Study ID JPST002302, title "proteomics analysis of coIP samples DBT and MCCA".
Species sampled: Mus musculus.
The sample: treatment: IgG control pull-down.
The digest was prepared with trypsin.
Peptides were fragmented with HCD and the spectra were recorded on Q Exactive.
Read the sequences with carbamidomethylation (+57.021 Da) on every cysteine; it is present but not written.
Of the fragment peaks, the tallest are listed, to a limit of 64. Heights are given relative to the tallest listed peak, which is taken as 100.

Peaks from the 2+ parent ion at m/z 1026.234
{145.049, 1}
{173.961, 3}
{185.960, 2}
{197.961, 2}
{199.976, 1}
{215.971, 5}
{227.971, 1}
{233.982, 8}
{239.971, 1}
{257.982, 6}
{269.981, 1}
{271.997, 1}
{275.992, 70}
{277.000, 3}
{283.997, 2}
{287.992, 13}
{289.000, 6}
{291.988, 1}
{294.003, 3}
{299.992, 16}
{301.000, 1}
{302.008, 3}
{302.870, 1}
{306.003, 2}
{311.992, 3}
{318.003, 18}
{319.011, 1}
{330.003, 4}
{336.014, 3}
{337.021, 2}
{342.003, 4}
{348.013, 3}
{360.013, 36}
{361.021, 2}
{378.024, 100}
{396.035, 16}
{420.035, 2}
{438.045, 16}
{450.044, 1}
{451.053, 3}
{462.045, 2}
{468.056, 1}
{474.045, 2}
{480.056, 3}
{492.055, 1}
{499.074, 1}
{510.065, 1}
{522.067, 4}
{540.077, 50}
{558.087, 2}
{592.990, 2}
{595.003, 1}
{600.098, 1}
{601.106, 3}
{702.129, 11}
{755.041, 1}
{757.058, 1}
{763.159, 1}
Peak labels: no ion series assigned
Suggested sequence: no reliable match
Measured neutral mass: 2050.453 Da